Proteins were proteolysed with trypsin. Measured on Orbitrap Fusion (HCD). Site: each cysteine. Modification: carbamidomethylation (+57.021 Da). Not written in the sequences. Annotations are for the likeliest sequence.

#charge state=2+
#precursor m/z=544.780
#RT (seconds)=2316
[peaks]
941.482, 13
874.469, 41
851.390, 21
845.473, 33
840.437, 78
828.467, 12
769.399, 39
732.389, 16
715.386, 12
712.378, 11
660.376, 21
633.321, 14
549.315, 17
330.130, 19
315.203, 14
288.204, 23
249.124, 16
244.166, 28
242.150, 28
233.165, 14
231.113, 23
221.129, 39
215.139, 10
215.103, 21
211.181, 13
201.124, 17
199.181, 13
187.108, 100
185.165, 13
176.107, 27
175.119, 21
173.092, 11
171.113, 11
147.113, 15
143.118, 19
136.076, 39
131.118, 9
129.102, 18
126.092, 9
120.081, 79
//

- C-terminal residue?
  R, that is, arginine.

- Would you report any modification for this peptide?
  No, none to report.

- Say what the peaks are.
  175.119 y1 +R
549.315 y4 +VQF
712.378 y5 +Y
769.399 y6 +G
840.437 y7 +A
941.482 y8 +T
249.124 b2 +FT
231.113 b2-H2O
221.129 a2
120.081 imm F
136.076 imm Y

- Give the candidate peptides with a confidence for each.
  FTAGYVQFR 0.99